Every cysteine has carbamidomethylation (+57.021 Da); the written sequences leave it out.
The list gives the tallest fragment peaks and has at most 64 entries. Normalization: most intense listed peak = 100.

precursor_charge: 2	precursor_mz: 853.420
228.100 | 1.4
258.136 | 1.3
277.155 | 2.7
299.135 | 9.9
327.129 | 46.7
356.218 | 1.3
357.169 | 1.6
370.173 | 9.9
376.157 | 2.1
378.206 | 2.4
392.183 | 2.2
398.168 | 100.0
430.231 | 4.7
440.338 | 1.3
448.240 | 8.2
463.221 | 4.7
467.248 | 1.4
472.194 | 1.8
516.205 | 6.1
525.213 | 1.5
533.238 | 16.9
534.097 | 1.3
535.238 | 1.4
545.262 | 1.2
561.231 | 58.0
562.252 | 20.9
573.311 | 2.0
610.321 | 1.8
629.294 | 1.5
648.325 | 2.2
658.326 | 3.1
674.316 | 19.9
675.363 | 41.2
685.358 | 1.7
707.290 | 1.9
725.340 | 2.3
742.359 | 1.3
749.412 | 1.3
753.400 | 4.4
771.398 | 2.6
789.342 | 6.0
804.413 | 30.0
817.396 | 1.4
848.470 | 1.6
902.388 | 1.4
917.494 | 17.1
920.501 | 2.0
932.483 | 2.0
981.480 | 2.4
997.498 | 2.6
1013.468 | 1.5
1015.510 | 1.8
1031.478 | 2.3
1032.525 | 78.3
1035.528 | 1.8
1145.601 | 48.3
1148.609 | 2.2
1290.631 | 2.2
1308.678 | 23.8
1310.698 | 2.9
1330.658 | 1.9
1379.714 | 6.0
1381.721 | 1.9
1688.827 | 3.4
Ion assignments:
| m/z | ion |
|---|---|
| 448.240 | y4 |
| 675.363 | y6 |
| 804.413 | y7 |
| 917.494 | y8 |
| 1032.525 | y9 |
| 1145.601 | y10 |
| 573.311 | y10++ |
| 1308.678 | y11 |
| 1379.714 | y12 |
| 327.129 | b4 |
| 398.168 | b5 |
| 561.231 | b6 |
| 674.316 | b7 |
| 789.342 | b8 |
| 1031.478 | b10 |
| 430.231 | y4-H2O |
| 545.262 | y5-NH3 |
| 1015.510 | y9-NH3 |
| 1013.468 | b10-H2O |
| 228.100 | a3 |
| 299.135 | a4 |
| 370.173 | a5 |
| 533.238 | a6 |
| 277.155 | YI internal |
| 356.218 | LEL internal |
| 392.183 | YID internal |
| 463.221 | AYID internal |
Shortlist:
* [Gln->pyro-Glu]-QSGAAYIDLELNATEK | 99%
Modifications: cyclisation to pyroglutamate on the N-terminus; Elemental formula: C74H116N18O28; Matched intensity: 85%; Bond coverage: 8 of 15; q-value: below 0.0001; Protein match: Iron complex outermembrane recepter protein (SAMN05444388_101451, A0A1M5GK54); Position in protein: 555-570; Neutral mass: 1704.825 Da

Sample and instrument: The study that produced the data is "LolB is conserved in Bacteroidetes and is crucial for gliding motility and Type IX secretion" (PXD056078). Species sampled: Flavobacterium johnsoniae. The protease used was trypsin. Acquisition instrument: timsTOF Pro.